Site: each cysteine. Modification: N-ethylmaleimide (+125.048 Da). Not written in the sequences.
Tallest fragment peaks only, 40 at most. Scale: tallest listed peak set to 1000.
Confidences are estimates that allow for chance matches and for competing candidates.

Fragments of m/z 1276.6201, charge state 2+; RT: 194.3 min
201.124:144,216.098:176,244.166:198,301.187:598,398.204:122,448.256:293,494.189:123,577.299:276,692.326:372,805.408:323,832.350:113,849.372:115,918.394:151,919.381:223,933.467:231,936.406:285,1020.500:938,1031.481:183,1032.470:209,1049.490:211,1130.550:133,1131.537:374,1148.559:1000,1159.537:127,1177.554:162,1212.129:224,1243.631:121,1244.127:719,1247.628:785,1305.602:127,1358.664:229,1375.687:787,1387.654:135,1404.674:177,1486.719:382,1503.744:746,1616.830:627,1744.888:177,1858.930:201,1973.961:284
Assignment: SISQYDNQLQQVQSQLDEFGPK [0.99]
PTMs: none; Chemical formula: C110H170N30O40; Matched intensity: 90%; Backbone bonds with an ion: 17 of 21; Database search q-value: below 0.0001; Organism: Drosophila melanogaster; Precursor neutral mass: 2551.226 Da
Explained peaks: 201.124 -> b2 | 216.098 -> internal-SQ | 244.166 -> y2 | 301.187 -> y3 | 398.204 -> b4-H2O | 448.256 -> y4 | 494.189 -> internal-SQYD | 577.299 -> y5 | 692.326 -> y6 | 805.408 -> y7 | 918.394 -> b8-H2O | 919.381 -> b8-NH3 | 933.467 -> y8 | 936.406 -> b8 | 1020.500 -> y9 | 1031.481 -> b9-H2O | 1032.470 -> b9-NH3 | 1049.490 -> b9 | 1130.550 -> y10-H2O | 1131.537 -> y10-NH3 | 1148.559 -> y10 | 1159.537 -> b10-H2O | 1177.554 -> b10 | 1247.628 -> y11 | 1305.602 -> b11 | 1358.664 -> y12-NH3 | 1375.687 -> y12 | 1387.654 -> b12-NH3 | 1404.674 -> b12 | 1486.719 -> y13-NH3 | 1503.744 -> y13 | 1616.830 -> y14 | 1744.888 -> y15 | 1858.930 -> y16 | 1973.961 -> y17

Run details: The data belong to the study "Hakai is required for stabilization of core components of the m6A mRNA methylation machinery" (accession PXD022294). This sample is of Drosophila melanogaster origin. Sample details: strain: S2R+; material: cells; genotype: control knockdown (lacZ dsRNA). Protein cleavage by trypsin. Spectra were recorded on Q Exactive Plus using HCD fragmentation.